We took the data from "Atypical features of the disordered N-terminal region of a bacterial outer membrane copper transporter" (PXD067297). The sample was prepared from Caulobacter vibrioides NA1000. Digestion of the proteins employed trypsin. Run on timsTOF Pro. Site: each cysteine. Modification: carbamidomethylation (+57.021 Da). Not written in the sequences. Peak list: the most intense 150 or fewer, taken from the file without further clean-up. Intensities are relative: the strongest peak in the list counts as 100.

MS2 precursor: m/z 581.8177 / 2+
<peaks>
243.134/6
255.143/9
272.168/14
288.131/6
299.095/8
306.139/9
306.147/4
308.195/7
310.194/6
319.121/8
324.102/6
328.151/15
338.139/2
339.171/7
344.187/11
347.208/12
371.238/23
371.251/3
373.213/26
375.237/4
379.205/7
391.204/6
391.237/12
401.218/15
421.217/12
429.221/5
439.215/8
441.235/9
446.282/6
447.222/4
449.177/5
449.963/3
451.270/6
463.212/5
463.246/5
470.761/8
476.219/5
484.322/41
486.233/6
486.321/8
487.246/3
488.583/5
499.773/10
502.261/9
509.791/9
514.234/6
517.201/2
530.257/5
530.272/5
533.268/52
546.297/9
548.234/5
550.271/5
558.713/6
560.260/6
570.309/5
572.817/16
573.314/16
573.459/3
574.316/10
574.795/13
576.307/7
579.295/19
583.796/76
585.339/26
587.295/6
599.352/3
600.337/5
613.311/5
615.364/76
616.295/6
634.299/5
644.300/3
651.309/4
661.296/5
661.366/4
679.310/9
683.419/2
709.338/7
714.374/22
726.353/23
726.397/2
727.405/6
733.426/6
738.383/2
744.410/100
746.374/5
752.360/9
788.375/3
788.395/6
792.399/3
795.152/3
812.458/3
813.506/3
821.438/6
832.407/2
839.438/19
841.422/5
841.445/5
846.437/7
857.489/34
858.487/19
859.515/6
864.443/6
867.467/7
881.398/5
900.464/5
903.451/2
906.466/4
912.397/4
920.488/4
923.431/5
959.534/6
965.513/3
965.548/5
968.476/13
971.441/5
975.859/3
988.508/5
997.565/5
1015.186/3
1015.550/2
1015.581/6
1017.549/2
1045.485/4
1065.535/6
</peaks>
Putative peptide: FGTLEMIVPR 0.99
Mods: none; Calculated mass: 1161.6216 Da; Intensity explained: 35%; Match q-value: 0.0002; Protein match: Ribonuclease, CafA family (CCNA_02426, A0A0H3C9R2); Location: 257-266; Measured neutral mass: 1161.621 Da; Order not fixed by the main ion series: G2-T3
Fragment ions:
* 744.410 = y6
* 615.364 = y5
* 484.322 = y4
* 857.489 = y7
* 371.238 = y3
* 858.487 = y7 isotope
* 572.817 = p-H2O++
* 573.314 = p-H2O++ isotope
* 401.218 = b4-H2O
* 272.168 = y2
* 499.773 = y9-NH3++
* 255.143 = y2-NH3
* 679.310 = b6
* 470.761 = y8-H2O++
* 288.131 = b3-H2O
* 1015.581 = y9
* 661.296 = b6-H2O
* 997.565 = y9-H2O
* 530.257 = b5-H2O
* 988.508 = b9
* 306.147 = b3
* 792.399 = b7
* 726.397 = y6-H2O